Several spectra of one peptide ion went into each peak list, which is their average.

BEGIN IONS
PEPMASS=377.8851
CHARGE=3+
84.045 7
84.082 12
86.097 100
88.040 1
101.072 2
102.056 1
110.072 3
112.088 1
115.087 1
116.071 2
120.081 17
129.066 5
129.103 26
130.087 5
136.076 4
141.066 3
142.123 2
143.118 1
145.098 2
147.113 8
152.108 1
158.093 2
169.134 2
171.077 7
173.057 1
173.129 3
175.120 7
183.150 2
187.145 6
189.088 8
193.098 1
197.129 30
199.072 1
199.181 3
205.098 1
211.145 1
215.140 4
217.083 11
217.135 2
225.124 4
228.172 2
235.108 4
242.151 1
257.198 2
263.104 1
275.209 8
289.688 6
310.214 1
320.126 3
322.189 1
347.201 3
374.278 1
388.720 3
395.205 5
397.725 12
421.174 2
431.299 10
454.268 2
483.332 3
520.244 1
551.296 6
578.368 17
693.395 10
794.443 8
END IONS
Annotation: 147.113 -> y1 +K, 275.209 -> y2 +K, 374.278 -> y3 +V, 431.299 -> y4 +G, 578.368 -> y5 +F, 289.688 -> y5++, 693.395 -> y6 +D, 347.201 -> y6++, 794.443 -> y7 +T, 397.725 -> y7++, 454.268 -> y8++ +I, 225.124 -> b2 +E[-18.0106]L, 129.103 -> y1-H2O, 130.087 -> y1-NH3, 257.198 -> y2-H2O, 388.720 -> y7-H2O++, 84.045 -> a1, 197.129 -> a2, 310.214 -> a3, 187.145 -> internal IT-CO, 189.088 -> internal TD-CO, 199.072 -> internal TD-H2O, 205.098 -> internal FG, 215.140 -> internal IT, 217.083 -> internal TD, 228.172 -> internal VK, 235.108 -> internal DF-CO, 263.104 -> internal DF, 320.126 -> internal DFG, 421.174 -> internal TDFG, 84.082 -> imm(K-NH3), 86.097 -> imm(L/I), 88.040 -> imm(D), 120.081 -> imm(F)
Ranked matches:
1. E[-18.0106]LITDFGVKK	confident
Elemental formula: C53H86N12O15 | Theoretical neutral mass: 1130.6336 Da | Matched intensity: 81% | Cleavages seen: 8 of 9 | From protein: Purine nucleoside phosphorylase DeoD-type (deoD, P0ABP8) | Location: 76-85

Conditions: Derived from Escherichia coli. Fragmentation technique: HCD.